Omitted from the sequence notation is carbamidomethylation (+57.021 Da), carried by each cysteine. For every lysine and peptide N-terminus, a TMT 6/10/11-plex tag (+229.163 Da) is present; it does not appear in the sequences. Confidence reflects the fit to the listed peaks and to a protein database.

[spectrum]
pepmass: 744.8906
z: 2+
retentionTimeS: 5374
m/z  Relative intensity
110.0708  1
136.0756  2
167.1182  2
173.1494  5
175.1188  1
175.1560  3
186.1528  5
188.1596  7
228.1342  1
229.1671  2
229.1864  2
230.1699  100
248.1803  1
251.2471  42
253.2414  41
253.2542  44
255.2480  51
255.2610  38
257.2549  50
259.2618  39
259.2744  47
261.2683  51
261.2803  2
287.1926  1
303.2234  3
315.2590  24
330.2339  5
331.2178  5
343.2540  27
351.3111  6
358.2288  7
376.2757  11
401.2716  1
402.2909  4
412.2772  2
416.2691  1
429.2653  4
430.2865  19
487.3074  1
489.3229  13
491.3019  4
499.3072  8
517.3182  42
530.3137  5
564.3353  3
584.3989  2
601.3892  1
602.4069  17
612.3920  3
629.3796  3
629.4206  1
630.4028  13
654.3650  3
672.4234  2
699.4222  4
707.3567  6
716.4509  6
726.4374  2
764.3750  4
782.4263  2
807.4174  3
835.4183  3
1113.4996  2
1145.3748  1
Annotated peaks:
mz,ion
376.2757,y1 +K
491.3019,y2 +N[+0.9840]
654.3650,y3 +Y
782.4263,y5 +GA
331.2178,b1 +T
707.3567,b4 +NFD
764.3750,b5 +G
835.4183,b6 +A
1113.4996,b8 +YN[+0.9840]
303.2234,a1
564.3353,a3
807.4174,a6
136.0756,Y immonium
230.1699,tag ion
Candidate: TNFDGAYN[+0.9840]K 65%; else something unlisted 35%

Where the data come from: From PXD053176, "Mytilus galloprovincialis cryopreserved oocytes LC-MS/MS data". Species of origin: Mytilus galloprovincialis. Conditions of this sample: material: oocytes; multiplexed conditions: seawater control, DMSO 1.5 M, ethylene glycol 1.5 M, each cryoprotectant with flash freezing or monitored slow freezing; fraction: 3. Enzymatic digestion was performed using trypsin. The instrument used was LTQ Orbitrap Elite.